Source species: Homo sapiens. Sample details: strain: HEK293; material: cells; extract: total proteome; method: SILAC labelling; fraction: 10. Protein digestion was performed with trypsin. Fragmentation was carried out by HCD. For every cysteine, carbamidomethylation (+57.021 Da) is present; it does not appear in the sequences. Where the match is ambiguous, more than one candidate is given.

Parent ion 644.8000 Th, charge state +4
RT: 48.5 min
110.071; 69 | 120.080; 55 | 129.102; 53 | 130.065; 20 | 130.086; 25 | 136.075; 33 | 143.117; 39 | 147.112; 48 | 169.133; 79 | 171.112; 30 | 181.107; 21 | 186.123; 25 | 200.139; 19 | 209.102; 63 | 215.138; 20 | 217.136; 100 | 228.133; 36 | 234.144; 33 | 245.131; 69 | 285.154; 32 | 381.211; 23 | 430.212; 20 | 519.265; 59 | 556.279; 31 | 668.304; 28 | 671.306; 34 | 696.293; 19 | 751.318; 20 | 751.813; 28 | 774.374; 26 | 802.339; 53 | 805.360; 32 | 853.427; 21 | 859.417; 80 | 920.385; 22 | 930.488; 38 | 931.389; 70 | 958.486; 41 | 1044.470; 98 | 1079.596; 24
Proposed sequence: ARQYPWGVVQVENEN[Deamidated]HCDFVK
Confidence in the match: 0.80
Other possibilities: ARQYPWGVVQVEN[Deamidated]ENHCDFVK - 0.10
Precursor neutral mass: 2575.171 Da
Peaks accounted for, taking the likeliest candidate: 110.071 is imm. H | 120.080 is imm. F | 129.102 is y1-18 | 130.086 is y1-17 | 136.075 is imm. Y | 147.112 is y1 | 430.212 is b7^2 | 519.265 is b4 | 668.304 is y5 | 696.293 is y11^2 | 751.318 is y12-18^2 | 751.813 is y12-17^2 | 805.360 is y6 | 859.417 is b7 | 920.385 is y7 | 930.488 is a8 | 958.486 is b8